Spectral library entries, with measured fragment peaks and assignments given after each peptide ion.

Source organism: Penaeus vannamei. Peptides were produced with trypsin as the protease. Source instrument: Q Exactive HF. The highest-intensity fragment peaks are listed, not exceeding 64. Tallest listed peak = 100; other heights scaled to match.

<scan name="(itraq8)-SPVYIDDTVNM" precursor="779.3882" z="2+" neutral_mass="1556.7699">
<m_z>101.071 104.053 110.072 136.076 139.087 141.093 143.099 145.099 147.110 149.117 150.058 156.077 157.097 159.104 160.088 163.111 173.129 175.120 199.071 201.124 201.182 203.184 205.064 205.191 214.119 219.193 221.194 223.201 229.119 230.048 247.075 253.079 259.093 264.102 305.209 314.099 316.114 323.218 332.108 344.147 362.230 374.228 376.212 392.238 420.237 433.269 451.316 546.352 560.371 562.356 579.374 588.363 589.376 661.382 718.401 723.427 751.425 831.489 864.512 930.553 932.565 979.542 1094.558 1177.600</m_z>
<RelativeIntensity>13 22 53 62 17 29 23 39 29 18 22 34 13 15 14 18 12 21 12 16 69 31 20 20 13 59 26 17 19 25 51 44 35 51 36 25 15 16 15 15 24 35 16 100 13 32 65 12 13 17 13 79 19 19 40 18 86 40 33 20 14 16 19 24</RelativeIntensity>
<annotation>"" "Imm-M" "" "Imm-Y" "" "" "" "" "" "" "y1" "" "" "" "" "" "" "" "" "" "" "" "" "" "" "" "" "" "" "" "y2-NH3" "" "" "y2" "" "int DDT-H2O" "" "" "int DDT" "" "" "" "" "b1" "" "" "" "" "a3" "" "" "b3" "" "" "" "a4" "b4" "" "b5" "" "" "b6" "b7" "b8-H2O"</annotation>
</scan>
Assignment confidence: 99%

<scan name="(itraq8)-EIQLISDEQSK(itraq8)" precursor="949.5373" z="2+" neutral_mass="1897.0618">
<m_z>110.071 136.075 141.093 143.101 143.110 145.099 145.110 147.110 158.081 159.104 160.088 161.110 163.097 163.111 175.119 188.110 201.182 203.183 212.102 219.192 242.149 251.142 253.078 265.130 304.226 305.209 320.162 323.217 327.164 406.255 418.293 433.253 434.252 451.316 457.206 519.345 538.347 546.349 547.337 594.274 595.275 622.264 623.265 647.394 675.394 760.482 775.455 788.479 795.445 834.371 846.469 849.457 901.565 910.472 932.424 997.506 1103.618 1110.591 1149.565 1351.706 1464.798 1465.826 1593.841 1595.860</m_z>
<RelativeIntensity>31 11 9 26 14 43 13 9 9 7 8 6 5 17 15 10 90 9 9 53 5 6 7 5 5 29 7 8 9 9 51 6 100 31 6 7 13 7 35 8 9 7 11 9 61 6 7 51 13 7 5 11 22 6 8 21 16 9 5 7 9 6 18 7</RelativeIntensity>
<annotation>"" "" "" "" "" "" "" "" "" "" "" "" "" "" "" "" "" "" "" "" "" "" "" "" "" "cleaved tag" "" "" "" "a1" "" "" "b1" "y1" "" "a2" "y2" "" "b2" "" "" "" "" "a3" "b3" "a4" "" "b4" "y4" "" "" "" "b5" "y5" "" "y6" "b7" "y7" "" "" "" "" "" ""</annotation>
</scan>
Assignment confidence: 99%

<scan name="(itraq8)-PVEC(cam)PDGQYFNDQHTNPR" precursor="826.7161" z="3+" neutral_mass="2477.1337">
<m_z>110.072 133.043 136.076 139.086 141.093 143.101 145.099 147.110 149.117 157.097 159.104 163.111 169.134 175.119 197.128 200.083 201.183 203.184 205.190 213.086 219.193 221.194 223.201 226.119 253.079 268.165 270.109 272.171 287.136 305.208 311.173 323.218 339.164 369.217 382.207 386.215 392.240 398.168 451.315 487.263 501.328 624.323 630.372 706.448 735.354 749.375 752.382 762.415 790.403 808.460 817.418 817.931 844.875 867.411 932.541 981.449 1002.477 1128.524 1171.664 1187.570 1291.586 1292.573 1315.678 1347.638</m_z>
<RelativeIntensity>52 21 87 25 60 19 39 50 30 25 27 23 17 49 17 27 62 74 30 24 67 76 26 29 15 18 18 59 24 52 17 52 29 21 15 37 32 26 50 51 38 41 59 23 16 100 45 18 54 16 23 23 16 31 37 53 17 47 40 28 28 16 18 15</RelativeIntensity>
<annotation>"Imm-H" "Imm-C(cam)" "Imm-Y" "" "" "" "" "" "" "" "" "" "" "y1" "" "" "" "" "" "" "" "" "" "" "" "" "int PDG" "y2" "" "" "" "" "" "" "" "y3" "" "int PDGQ" "" "y4" "b2" "y5" "b3" "" "y6-NH3" "" "y6" "a4" "b4" "" "" "" "y14 2+" "y7" "" "y8" "b6" "y9" "" "b8" "y10" "" "" ""</annotation>
</scan>
Assignment confidence: 99%

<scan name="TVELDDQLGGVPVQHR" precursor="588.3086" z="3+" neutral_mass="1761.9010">
<m_z>101.071 110.072 128.107 129.102 136.076 139.087 141.093 143.099 145.099 147.077 147.110 156.077 157.097 157.134 158.081 159.104 160.088 163.111 169.133 173.129 175.119 185.129 197.128 201.123 201.181 203.184 205.192 215.139 219.193 221.194 225.123 229.118 231.062 241.081 244.093 253.079 258.109 288.203 305.209 312.184 313.185 318.682 323.218 330.165 340.150 359.119 386.166 404.275 420.234 440.234 451.315 455.176 472.203 475.317 489.256 539.305 619.334 636.358 678.346 691.399 792.449 849.471 886.431 962.551</m_z>
<RelativeIntensity>19 14 5 6 18 3 5 4 4 9 6 4 4 4 5 4 6 5 5 100 26 4 8 27 10 6 4 6 9 6 4 5 4 4 6 4 13 18 7 4 7 11 4 6 5 6 6 6 9 7 9 5 5 7 9 5 6 65 4 4 9 36 4 11</RelativeIntensity>
<annotation>"Imm-Q" "Imm-H" "" "int GV-CO" "" "" "" "" "" "" "" "" "int GV" "" "" "" "" "" "int VP-CO" "a2" "y1" "" "int VP" "b2" "" "" "" "" "" "" "" "int VE" "int DD" "" "int DQ" "" "" "" "" "" "" "y5 2+" "" "b3" "" "int DDQ" "" "" "" "y3" "" "" "int LDDQ" "" "" "y4" "y5-NH3" "y5" "" "" "y7" "y8" "" "y9"</annotation>
</scan>
Assignment confidence: 99%